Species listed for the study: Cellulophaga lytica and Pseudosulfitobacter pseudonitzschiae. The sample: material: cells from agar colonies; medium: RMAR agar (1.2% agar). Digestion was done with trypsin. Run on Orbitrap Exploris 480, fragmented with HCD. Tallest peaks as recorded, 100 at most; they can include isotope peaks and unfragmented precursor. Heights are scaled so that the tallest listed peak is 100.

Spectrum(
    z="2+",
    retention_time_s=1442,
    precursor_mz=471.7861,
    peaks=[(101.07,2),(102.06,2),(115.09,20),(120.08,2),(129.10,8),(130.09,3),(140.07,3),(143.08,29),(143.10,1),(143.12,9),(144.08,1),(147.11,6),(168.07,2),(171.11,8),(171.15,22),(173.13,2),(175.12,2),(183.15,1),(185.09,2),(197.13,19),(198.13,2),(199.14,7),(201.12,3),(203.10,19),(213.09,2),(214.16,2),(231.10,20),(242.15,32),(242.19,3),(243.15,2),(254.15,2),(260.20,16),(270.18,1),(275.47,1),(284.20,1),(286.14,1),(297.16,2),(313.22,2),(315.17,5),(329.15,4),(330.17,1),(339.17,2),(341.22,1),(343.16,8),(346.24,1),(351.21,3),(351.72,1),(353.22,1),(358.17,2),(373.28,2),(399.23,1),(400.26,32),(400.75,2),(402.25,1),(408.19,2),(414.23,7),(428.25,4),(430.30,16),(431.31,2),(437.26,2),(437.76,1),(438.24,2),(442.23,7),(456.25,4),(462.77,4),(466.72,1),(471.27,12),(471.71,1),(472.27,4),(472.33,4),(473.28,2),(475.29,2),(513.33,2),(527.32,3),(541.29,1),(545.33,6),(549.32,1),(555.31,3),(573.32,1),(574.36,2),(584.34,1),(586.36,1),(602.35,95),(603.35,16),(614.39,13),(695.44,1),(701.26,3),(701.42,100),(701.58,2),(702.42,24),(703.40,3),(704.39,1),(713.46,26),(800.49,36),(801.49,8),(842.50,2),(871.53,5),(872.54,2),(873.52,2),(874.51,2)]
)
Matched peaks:
147.11	y1 +K
260.20	y2 +L
373.28	y3 +I
430.30	y4 +G
545.33	y5 +D
602.35	y6 +G
701.42	y7 +V
351.21	y7 2+
800.49	y8 +V
400.75	y8 2+
871.53	y9 +A
143.08	b2 +AA
242.15	b3 +V
341.22	b4 +V
129.10	y1-H2O
130.09	y1-NH3
242.19	y2-H2O
527.32	y5-H2O
584.34	y6-H2O
115.09	a2
214.16	a3
313.22	a4
143.12	int AV-CO
171.11	int AV
171.15	int VV-CO
199.14	int VV
270.18	int AVV
284.20	int GIL
286.14	int DGI
329.15	int VGDG
343.16	int GDGI
399.23	int DGIL
144.08	b2 13C
243.15	b3 13C
351.72	y7 2+ 13C
431.31	y4 13C
603.35	y6 13C
702.42	y7 13C
801.49	y8 13C
Best candidate: AAVVGDGILK (confidence 0.99)
Modifications: none; Monoisotopic mass: 941.5546 Da; Mass error: +3.2 ppm; Explained intensity: 66%; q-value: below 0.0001; Precursor neutral mass: 941.558 Da; Residues whose order the peaks leave open: none